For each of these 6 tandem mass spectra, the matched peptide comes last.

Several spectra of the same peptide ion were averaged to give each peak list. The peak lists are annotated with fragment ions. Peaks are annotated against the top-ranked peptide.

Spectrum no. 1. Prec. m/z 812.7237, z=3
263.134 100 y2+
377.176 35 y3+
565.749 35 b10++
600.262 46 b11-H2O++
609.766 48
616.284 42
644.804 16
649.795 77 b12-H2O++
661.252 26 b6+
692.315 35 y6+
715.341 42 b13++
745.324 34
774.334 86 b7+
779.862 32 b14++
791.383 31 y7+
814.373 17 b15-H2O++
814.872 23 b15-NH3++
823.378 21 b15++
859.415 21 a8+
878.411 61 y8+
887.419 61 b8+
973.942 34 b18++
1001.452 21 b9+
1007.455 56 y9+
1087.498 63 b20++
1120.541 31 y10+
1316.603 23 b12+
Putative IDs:
- GHSYSEIINESVIESVDSLNPF, firm
Order not shown by the fragments: G1-E6, S11-V12, D17-S18, P21-F22

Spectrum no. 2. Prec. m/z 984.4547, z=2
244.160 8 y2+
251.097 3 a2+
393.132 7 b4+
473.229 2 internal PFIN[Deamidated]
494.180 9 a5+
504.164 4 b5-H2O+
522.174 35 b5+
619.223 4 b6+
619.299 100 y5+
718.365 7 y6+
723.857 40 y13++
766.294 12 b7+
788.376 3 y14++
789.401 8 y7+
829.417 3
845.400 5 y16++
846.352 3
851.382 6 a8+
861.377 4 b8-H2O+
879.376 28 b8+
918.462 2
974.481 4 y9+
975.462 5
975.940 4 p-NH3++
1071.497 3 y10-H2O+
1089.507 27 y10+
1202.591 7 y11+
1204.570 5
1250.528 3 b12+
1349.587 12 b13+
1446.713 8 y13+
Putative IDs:
- DYGGEPFIN[Deamidated]GQAVPYDPK, good
- DYGGEPFINGQ[Deamidated]AVPYDPK, speculative
Order not shown by the fragments: D1-Y2, G10-Q11, P14-D16, P17-K18

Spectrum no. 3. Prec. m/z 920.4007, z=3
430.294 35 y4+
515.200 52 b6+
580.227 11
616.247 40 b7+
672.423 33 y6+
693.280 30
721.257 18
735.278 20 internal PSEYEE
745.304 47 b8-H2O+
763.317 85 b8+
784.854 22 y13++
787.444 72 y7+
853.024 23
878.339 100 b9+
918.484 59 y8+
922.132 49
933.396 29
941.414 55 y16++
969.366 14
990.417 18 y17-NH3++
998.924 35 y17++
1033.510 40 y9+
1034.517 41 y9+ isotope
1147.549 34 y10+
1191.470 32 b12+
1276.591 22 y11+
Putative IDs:
- GEPSGSTFDPSEYEENDMDELALVK, firm
Order not shown by the fragments: G1-S6, P10-E12, Y13-E14, E20-L21, A22-K25

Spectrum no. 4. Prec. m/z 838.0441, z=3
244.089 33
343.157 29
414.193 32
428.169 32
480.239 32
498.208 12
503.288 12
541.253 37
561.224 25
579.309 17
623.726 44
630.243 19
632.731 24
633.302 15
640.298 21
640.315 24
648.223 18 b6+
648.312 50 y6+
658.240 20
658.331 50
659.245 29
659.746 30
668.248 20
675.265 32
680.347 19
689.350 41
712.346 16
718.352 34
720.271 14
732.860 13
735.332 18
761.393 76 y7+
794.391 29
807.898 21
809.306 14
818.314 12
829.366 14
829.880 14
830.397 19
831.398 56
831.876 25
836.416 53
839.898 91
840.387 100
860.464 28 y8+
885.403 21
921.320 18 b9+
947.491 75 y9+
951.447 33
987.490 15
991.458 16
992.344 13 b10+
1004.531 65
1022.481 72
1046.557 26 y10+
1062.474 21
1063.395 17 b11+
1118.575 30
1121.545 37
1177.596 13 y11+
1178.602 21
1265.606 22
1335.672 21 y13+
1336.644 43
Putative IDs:
- GEAM[Oxidation]QDASDAANSAMVSVIGLDSEK, good
Order not shown by the fragments: G1-D6, A7-D9, S13-A14, G20-K25

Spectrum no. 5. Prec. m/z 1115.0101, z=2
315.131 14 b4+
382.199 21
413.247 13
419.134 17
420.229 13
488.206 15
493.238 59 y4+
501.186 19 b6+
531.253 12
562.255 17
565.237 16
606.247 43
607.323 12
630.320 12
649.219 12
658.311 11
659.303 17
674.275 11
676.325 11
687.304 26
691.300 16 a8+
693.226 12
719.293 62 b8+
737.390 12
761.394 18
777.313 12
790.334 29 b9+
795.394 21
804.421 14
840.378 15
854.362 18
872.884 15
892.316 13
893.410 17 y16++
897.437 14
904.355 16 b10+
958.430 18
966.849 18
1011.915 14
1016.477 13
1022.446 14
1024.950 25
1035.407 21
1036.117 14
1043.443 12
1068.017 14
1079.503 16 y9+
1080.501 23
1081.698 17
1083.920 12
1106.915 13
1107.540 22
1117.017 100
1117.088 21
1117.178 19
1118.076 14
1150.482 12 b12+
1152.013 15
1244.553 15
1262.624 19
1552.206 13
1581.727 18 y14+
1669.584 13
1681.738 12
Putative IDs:
- GADAEGFAANFVESEQIMQSK, good
Order not shown by the fragments: G1-A4, F11-V12, E13-I17, M18-K21

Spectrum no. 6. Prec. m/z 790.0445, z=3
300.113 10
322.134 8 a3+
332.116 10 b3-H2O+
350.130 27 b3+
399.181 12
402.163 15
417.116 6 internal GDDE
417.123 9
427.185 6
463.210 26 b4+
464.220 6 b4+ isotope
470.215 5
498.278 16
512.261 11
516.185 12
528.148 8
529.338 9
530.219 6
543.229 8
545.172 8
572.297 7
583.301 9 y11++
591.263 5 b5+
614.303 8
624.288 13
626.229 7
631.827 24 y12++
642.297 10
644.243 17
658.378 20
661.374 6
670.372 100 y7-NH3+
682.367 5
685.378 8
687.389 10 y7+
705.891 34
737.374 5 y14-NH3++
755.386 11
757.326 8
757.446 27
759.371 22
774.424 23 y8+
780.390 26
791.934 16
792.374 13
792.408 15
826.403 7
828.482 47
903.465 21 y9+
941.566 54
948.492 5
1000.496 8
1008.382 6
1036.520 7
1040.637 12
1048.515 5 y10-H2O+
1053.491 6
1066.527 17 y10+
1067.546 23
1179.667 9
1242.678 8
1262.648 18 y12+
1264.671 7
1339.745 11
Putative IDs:
- [Acetyl]-GSYIQGDDEVPVYESGAEVLAK, good
Order not shown by the fragments: G1-Y3, G6-V10, G16-K22

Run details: The sample is from Zea mays. Fragmentation = CID.